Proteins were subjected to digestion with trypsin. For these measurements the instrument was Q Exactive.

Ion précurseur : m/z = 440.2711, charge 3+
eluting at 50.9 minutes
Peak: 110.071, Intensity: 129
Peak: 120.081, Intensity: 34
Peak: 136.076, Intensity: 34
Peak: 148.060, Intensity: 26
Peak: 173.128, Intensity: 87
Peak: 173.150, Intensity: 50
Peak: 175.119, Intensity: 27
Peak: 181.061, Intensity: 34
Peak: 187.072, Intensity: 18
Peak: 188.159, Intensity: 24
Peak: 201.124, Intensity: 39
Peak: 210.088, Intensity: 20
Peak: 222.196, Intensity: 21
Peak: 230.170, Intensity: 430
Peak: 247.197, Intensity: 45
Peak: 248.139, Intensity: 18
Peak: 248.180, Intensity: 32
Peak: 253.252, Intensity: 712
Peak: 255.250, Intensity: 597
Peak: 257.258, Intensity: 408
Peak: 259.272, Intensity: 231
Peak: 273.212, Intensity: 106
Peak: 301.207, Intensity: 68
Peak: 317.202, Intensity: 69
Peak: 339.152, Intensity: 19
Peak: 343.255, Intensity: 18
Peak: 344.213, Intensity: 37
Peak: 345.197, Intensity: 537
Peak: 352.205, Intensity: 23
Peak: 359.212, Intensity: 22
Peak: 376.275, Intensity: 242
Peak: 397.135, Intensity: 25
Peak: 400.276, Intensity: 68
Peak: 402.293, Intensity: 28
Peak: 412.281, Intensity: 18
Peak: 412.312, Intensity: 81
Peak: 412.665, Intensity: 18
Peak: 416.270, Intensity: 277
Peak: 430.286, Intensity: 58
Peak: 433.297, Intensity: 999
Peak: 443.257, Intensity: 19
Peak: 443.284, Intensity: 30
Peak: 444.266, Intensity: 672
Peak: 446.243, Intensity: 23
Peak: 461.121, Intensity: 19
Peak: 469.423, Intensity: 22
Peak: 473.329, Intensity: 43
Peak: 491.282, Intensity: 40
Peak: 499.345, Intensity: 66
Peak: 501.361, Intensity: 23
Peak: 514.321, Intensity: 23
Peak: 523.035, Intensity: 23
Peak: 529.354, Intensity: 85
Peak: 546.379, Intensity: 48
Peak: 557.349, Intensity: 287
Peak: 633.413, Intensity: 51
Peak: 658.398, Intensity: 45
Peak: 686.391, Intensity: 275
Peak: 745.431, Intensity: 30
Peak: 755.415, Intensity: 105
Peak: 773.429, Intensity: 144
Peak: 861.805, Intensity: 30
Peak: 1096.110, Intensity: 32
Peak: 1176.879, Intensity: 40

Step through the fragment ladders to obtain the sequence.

Converting the precursor at m/z 440.2711 (3+) to neutral mass gives 1317.791 Da.

The y series goes from the C-terminus, and its starting value is water plus a proton (19.018):
y1 376.275: +357.257 = K(+229.16)
y2 433.297: +57.022 = G
y3 546.379: +113.082 = L/I
y4 633.413: +87.034 = S
End of the y ladder to MH+: 685.39 = a gap that this step does not resolve

Take a proton (1.007) as the start and read the b series from the N-terminus:
b1 345.197: +344.190 = D with the terminal +229.16
b2 444.266: +99.069 = V
b3 557.349: +113.083 = L/I
b4 686.391: +129.042 = E
b5 773.429: +87.038 = S
Between the last b ion and the whole peptide (MH+ - H2O): 527.36 = a gap that this step does not resolve

It matches (+229.16)-DVIESIGK(+229.16), which is 1317.791 Da by calculation. Telling L from I takes more than these masses.

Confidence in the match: near certain
Identified fragments: 376.28 [y1]; 433.30 [y2]; 546.38 [y3]; 633.41 [y4]; 345.20 [b1]; 444.27 [b2]; 557.35 [b3]; 686.39 [b4]; 773.43 [b5]; 745.43 [y5-NH3]; 755.42 [b5-H2O]; 317.20 [a1]; 416.27 [a2]; 529.35 [a3]; 658.40 [a4]; 173.13 [SI-CO internal]; 201.12 [SI internal]; 230.17 [cleaved tag]